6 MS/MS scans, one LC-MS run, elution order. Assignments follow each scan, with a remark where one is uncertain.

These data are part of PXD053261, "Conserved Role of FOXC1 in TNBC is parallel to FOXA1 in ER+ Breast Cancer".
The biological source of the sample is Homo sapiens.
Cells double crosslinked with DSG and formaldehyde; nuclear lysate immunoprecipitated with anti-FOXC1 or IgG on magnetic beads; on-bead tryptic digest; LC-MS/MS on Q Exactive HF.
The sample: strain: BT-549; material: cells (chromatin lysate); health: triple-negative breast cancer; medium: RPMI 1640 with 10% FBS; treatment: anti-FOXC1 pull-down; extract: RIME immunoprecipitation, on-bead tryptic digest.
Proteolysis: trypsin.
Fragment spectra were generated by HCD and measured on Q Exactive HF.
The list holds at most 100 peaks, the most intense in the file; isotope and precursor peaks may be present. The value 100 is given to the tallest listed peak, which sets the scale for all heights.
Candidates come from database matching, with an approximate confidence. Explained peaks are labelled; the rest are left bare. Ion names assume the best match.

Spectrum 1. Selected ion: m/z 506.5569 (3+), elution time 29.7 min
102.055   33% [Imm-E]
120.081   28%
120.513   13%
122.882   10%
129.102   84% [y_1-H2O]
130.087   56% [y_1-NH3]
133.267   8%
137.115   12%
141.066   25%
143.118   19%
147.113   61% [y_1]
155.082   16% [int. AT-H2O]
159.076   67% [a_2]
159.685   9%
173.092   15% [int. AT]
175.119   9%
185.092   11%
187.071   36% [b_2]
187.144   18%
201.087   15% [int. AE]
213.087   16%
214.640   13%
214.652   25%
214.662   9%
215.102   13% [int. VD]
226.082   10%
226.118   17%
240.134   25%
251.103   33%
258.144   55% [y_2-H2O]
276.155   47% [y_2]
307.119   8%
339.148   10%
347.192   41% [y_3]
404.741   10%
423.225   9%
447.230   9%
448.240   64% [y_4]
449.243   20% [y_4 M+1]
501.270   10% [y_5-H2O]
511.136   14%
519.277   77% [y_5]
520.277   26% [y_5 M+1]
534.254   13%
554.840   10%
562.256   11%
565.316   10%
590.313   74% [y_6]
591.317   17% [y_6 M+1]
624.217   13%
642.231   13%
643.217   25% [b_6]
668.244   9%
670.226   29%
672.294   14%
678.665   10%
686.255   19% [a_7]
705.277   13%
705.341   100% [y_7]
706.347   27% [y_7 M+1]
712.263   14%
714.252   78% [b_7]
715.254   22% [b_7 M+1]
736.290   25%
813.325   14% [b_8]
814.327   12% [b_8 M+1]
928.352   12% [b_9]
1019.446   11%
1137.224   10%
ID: GETTTEAVDAATAEK plus an aluminium ion in place of three protons (+23.958 Da), site not determined 0.90

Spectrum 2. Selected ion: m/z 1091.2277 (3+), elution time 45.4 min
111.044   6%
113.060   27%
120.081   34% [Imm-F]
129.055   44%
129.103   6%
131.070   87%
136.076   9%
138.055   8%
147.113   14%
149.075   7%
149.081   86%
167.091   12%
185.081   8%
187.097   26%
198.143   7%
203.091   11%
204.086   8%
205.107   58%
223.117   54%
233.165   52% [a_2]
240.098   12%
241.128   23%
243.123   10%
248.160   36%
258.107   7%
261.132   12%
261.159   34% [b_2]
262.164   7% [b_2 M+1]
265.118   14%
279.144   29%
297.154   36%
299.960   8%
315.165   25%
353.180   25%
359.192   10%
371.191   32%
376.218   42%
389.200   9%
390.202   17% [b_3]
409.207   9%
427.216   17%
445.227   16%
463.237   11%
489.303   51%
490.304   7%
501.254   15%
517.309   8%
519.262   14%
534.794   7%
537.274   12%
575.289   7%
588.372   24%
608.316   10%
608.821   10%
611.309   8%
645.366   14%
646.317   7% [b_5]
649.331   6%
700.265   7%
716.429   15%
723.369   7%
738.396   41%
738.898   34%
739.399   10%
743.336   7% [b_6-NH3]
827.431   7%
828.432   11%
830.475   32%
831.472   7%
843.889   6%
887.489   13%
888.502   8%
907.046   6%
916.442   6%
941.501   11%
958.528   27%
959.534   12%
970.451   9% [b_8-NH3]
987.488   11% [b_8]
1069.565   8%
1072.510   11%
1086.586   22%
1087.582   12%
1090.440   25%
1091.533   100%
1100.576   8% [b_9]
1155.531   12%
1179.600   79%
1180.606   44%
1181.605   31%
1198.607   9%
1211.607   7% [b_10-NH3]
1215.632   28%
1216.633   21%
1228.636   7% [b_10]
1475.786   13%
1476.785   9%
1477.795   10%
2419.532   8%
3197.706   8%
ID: FLEQQNQVLQTKWELLQQM[Oxidation]NVGTRPIN 0.55

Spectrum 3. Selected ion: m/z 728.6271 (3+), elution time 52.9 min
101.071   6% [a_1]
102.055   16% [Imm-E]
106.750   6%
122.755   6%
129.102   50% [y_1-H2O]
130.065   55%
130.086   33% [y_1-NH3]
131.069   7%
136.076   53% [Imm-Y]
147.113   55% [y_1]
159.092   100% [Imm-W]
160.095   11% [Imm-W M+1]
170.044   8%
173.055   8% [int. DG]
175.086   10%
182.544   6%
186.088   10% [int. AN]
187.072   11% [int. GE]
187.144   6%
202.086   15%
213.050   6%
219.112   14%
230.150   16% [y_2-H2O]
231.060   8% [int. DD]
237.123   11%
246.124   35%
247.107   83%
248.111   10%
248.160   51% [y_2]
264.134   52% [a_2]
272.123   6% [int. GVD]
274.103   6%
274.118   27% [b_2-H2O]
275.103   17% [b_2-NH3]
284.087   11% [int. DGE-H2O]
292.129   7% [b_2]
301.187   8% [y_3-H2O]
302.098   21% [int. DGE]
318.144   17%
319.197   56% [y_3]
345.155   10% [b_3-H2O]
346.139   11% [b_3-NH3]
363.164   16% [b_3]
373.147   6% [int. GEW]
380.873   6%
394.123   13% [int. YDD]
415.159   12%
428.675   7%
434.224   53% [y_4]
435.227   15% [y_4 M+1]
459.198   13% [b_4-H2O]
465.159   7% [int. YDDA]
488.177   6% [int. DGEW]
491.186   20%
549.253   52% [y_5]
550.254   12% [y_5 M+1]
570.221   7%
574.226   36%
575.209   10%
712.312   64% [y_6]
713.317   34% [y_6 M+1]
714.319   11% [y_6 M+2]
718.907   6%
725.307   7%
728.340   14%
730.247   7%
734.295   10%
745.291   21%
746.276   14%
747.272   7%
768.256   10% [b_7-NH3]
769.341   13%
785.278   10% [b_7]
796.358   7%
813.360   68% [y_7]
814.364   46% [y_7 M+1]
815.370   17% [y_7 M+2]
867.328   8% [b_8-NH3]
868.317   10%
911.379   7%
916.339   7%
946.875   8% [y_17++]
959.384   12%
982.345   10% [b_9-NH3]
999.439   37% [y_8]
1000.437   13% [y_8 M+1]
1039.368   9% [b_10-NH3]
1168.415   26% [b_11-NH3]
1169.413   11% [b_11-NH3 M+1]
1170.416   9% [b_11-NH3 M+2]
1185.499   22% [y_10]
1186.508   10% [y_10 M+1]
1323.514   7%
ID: QYANDNGVDGEWTYDDATK plus a sodium ion in place of a proton (+21.982 Da), site not determined 0.90

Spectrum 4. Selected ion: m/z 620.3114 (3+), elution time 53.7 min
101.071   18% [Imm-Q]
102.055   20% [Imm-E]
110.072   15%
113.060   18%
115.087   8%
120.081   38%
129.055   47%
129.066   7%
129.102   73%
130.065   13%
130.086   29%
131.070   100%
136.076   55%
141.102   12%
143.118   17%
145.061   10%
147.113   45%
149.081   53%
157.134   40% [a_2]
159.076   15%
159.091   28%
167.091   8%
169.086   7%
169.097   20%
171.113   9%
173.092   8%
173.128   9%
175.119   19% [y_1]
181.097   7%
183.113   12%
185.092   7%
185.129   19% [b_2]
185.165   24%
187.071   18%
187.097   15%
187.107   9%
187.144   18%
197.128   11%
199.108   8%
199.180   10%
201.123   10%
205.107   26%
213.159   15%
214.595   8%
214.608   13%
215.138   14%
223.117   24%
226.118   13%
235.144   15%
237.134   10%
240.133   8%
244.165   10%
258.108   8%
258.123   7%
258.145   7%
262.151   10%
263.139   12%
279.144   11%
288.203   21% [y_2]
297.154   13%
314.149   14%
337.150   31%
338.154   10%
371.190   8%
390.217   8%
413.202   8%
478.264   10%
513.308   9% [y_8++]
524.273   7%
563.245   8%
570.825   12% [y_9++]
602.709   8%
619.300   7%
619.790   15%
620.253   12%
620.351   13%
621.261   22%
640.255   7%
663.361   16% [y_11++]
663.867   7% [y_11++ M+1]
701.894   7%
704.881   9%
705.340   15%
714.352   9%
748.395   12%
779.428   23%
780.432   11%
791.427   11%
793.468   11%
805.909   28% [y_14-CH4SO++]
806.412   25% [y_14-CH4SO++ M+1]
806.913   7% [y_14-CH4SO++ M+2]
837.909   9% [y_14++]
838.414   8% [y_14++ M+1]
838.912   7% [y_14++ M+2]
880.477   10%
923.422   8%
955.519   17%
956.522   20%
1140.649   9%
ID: ALN[Deamidated]SM[Oxidation]GQDLERPLELR 0.40

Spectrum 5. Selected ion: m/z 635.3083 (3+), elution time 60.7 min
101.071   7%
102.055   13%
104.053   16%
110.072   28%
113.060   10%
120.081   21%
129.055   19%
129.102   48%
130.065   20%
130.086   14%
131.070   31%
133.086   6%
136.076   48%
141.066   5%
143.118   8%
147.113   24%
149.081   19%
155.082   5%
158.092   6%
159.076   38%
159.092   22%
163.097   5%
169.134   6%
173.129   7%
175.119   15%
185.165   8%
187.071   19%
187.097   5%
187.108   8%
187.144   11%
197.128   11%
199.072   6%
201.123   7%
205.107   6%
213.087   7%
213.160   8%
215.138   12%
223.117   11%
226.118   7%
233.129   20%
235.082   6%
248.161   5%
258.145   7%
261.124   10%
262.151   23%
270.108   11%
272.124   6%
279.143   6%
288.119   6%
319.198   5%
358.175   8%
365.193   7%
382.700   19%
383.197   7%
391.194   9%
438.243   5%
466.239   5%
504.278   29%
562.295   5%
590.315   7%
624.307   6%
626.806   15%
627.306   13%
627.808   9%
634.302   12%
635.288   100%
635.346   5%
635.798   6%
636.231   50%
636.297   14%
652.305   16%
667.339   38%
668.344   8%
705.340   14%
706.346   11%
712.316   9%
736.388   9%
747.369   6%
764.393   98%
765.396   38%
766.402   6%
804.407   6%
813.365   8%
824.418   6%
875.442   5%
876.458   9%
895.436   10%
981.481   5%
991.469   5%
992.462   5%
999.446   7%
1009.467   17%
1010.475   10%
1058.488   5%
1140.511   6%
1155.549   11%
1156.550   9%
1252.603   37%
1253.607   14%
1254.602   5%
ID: none found

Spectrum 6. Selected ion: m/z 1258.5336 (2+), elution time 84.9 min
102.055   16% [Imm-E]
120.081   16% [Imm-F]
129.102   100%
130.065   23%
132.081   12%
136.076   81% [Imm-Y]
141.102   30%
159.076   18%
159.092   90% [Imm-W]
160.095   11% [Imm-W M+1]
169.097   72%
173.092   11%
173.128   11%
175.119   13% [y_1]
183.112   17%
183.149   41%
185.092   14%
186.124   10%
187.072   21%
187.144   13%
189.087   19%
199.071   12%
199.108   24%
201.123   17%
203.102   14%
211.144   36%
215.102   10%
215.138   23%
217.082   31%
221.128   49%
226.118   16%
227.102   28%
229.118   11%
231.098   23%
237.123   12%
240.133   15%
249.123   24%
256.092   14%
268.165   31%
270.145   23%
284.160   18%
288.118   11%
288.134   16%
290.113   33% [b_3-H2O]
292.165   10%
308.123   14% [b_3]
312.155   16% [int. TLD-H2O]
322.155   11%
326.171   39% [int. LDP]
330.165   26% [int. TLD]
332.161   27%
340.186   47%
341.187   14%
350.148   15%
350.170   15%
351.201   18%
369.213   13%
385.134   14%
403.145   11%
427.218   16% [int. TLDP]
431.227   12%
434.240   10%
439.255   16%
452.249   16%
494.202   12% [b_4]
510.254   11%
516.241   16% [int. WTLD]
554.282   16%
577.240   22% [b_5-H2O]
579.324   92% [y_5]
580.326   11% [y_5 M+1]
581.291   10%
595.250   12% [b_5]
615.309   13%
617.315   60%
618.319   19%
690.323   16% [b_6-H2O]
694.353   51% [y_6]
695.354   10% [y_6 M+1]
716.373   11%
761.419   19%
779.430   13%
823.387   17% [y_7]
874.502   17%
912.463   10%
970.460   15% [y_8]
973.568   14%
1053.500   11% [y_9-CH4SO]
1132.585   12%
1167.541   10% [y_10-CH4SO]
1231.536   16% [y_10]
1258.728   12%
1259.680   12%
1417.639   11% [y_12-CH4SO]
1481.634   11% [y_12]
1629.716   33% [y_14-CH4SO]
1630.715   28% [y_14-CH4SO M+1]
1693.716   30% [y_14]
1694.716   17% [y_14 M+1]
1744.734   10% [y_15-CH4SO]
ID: GSYWTLDPDSYNM[Oxidation]FEN[Deamidated]GSFLR 0.99
Modified residues: oxidation on M13 and deamidation on N16
Calculated mass: 2515.0638 Da
Mass error: -4.4 ppm